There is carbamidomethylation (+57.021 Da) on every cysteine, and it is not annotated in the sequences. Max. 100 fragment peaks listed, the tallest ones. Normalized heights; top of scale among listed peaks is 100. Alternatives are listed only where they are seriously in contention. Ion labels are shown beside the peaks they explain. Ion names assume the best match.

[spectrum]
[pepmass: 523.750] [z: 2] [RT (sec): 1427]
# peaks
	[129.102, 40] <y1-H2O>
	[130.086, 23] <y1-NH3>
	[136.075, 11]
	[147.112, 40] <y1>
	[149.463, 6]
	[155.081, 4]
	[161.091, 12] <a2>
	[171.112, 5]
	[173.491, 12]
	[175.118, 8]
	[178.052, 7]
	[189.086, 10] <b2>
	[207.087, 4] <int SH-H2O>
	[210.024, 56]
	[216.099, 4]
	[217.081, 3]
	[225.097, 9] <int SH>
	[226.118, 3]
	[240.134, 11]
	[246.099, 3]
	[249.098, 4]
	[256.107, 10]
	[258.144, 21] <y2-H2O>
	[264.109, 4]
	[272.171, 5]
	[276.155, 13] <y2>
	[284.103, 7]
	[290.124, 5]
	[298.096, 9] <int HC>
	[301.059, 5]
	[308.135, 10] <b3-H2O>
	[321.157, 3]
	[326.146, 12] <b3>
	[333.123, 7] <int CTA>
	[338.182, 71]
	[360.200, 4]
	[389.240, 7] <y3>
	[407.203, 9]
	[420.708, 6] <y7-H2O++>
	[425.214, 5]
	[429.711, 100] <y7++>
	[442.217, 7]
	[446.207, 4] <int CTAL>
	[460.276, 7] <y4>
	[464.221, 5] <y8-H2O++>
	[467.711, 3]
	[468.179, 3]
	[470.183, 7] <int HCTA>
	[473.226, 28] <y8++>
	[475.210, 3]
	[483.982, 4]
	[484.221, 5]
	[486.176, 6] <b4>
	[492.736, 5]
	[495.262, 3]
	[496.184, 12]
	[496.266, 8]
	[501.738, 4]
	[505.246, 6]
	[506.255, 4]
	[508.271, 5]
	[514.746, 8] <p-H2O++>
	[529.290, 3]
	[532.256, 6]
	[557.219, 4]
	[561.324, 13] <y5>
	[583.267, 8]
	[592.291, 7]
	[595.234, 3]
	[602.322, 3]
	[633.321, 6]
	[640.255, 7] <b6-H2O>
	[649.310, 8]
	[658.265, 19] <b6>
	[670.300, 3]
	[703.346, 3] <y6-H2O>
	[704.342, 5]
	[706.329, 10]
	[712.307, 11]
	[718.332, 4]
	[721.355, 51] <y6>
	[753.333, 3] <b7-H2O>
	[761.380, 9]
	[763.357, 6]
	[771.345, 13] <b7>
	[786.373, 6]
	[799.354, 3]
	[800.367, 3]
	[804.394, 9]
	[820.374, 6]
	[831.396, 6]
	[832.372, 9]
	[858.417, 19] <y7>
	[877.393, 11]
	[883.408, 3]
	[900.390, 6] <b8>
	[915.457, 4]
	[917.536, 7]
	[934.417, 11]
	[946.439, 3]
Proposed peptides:
- TSHCTALEK: confident
Calculated monoisotopic mass: 1045.4862 Da
Matched intensity: 51%
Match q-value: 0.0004
Species: Mus musculus
Stretches of unproven order: none

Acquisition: Organism of origin: Mus musculus. The protein sample was treated with trypsin for digestion. MS instrument: Orbitrap Fusion Lumos | fragmentation: HCD.